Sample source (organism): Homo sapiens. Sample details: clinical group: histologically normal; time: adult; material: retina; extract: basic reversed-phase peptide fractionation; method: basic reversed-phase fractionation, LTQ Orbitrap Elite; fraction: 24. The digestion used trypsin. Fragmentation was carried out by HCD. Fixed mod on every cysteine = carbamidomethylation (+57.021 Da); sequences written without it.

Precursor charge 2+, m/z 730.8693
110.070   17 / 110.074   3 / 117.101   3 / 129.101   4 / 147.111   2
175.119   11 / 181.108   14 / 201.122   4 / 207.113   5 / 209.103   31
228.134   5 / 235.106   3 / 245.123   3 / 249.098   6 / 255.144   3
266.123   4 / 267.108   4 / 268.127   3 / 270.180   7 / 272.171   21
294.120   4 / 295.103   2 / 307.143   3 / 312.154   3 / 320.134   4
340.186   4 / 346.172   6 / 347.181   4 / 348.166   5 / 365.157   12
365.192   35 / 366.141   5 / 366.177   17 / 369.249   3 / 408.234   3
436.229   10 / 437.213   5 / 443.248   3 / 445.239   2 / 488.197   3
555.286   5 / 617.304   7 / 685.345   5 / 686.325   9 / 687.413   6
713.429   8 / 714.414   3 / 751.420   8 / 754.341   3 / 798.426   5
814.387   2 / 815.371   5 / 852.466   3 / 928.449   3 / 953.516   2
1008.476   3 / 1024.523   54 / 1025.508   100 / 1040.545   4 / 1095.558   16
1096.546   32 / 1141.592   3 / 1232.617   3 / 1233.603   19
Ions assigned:
110.07  Imm-H
175.12  y1
181.11  internal HA-CO
209.10  internal HA
228.13  b2
255.14  y2-NH3
266.12  internal QH
272.17  y2
340.19  internal PLE
347.18  b3-H2O
348.17  b3-NH3
365.19  b3
408.23  a4
436.23  b4
555.29  y5
617.30  y11^2
686.33  y6
815.37  y7
928.45  y8
1008.48  y9-NH3
1025.51  y9
1096.55  y10
1233.60  y11
Likeliest peptide: VQHAPLEMGPQ(deam)PR (secure, 99%)
PTMs: deamidation on Q11
Precursor mass error: -0.1 ppm
Explained intensity: 59%
Backbone bonds with an ion: 9 of 12
Protein match: S-arrestin (SAG, P10523)
Location: 181-193
Species: Homo sapiens
Observed mass: 1459.724 Da
Residues whose order the peaks leave open: V1-Q2, G9-Q11